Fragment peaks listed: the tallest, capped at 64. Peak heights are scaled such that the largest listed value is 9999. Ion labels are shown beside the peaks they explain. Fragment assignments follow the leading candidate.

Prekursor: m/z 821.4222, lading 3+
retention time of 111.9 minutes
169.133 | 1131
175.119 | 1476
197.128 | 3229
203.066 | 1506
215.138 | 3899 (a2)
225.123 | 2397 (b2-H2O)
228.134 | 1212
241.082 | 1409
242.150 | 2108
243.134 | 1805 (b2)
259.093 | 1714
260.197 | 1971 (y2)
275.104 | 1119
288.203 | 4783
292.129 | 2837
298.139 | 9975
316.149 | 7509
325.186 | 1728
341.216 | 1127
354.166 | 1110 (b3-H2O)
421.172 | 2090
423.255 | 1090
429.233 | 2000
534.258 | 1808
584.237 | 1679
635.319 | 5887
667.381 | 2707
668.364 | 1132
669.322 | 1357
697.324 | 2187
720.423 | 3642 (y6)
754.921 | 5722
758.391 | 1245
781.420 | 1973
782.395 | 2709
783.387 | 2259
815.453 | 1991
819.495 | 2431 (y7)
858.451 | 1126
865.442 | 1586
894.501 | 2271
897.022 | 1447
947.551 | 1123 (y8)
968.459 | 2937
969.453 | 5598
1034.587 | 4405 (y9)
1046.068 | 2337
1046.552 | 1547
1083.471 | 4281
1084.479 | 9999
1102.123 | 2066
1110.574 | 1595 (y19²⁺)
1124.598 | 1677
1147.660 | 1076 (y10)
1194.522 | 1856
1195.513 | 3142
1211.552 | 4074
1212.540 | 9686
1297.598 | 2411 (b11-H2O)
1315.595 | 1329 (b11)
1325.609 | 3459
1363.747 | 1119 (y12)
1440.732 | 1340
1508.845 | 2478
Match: ELEEENLNKSEISQVFEIALK
Reliability: 90%
Runners-up: none
Chemical formula: C108H176N26O39; Source protein: Double-stranded RNA-binding protein Staufen homolog 1 (Stau1, A0A8C2M1P2); Position in protein: 87-107; Neutral mass: 2461.245 Da
Likely also present: DSLLQDGEFTMDLR (2+), giving y1 175.119, b2 203.066, y2 288.203, b3 316.149, b4 429.233, y5 635.319, y9 1083.471

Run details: The origin of the sample is Cricetulus griseus. Recorded for this sample: strain: CHO-K1 (monoclonal antibody producing); material: cells; medium: SFM-II; treatment: 37 °C (no shift). Peptides were generated by digestion with trypsin. Spectra were acquired by HCD fragmentation; the instrument was Orbitrap Eclipse.